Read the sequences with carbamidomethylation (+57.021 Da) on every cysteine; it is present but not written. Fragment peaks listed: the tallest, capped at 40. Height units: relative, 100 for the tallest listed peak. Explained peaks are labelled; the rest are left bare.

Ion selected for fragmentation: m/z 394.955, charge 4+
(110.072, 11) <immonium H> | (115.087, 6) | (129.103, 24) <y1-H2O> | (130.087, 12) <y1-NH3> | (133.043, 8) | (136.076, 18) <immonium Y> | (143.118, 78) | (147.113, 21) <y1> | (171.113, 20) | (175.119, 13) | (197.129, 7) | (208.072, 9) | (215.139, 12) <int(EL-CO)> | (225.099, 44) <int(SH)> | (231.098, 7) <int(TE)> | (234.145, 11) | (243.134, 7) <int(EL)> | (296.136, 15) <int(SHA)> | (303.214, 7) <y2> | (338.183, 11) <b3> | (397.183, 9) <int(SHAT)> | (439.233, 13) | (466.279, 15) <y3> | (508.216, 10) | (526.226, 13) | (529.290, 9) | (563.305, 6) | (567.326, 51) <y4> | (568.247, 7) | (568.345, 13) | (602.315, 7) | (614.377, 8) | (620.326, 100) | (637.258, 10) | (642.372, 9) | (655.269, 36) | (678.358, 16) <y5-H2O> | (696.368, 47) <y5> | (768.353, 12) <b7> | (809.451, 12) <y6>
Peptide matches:
- ISHATEELETYRK (confidence 99%)
Intensity explained: 47%; Residues the ladder does not order: I1-H3, A4-E7

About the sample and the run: The sample was obtained from Homo sapiens. Conditions of this sample: strain: HEK293T; material: cells; method: Q Exactive, data-dependent MS/MS. The digest was prepared with trypsin. The spectra were recorded with HCD fragmentation.